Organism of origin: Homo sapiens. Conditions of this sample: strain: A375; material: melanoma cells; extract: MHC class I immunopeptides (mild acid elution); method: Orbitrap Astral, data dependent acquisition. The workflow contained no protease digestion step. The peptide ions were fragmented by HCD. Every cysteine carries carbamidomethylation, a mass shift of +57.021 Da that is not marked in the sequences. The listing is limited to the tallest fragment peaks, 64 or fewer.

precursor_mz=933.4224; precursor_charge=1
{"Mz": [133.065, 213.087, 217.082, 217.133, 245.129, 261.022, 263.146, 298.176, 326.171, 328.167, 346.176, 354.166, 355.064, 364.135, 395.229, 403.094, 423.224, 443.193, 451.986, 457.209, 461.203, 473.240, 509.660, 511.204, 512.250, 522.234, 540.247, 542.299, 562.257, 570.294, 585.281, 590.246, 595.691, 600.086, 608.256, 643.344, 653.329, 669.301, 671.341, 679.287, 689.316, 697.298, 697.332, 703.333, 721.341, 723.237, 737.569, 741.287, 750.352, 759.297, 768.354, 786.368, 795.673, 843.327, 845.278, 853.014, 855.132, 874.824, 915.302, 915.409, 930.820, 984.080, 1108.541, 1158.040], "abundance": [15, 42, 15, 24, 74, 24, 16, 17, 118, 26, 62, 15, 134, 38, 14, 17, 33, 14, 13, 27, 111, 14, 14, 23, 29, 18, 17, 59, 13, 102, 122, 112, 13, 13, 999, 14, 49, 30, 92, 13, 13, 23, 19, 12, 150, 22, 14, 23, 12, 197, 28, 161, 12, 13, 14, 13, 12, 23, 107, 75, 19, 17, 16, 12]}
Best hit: PDLPFTDE - secure
Bonds covered: 6 of 7 | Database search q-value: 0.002 | Protein: Dipeptidyl peptidase 2 (DPP7, Q9UHL4) | Order not fixed by the main ion series: P1-D2
Peak assignments: 213.087 = b2 | 217.082 = int TD | 217.133 = int PF-CO | 245.129 = int PF | 298.176 = a3 | 326.171 = b3 | 328.167 = int PFT-H2O | 346.176 = int PFT | 364.135 = y3 | 395.229 = a4 | 423.224 = b4 | 461.203 = int PFTD | 473.240 = int DLPF | 511.204 = y4 | 542.299 = a5 | 570.294 = b5 | 590.246 = y5-H2O | 608.256 = y5 | 643.344 = a6 | 653.329 = b6-H2O | 671.341 = b6 | 703.333 = y6-H2O | 721.341 = y6 | 768.354 = b7-H2O | 786.368 = b7 | 915.409 = parent-H2O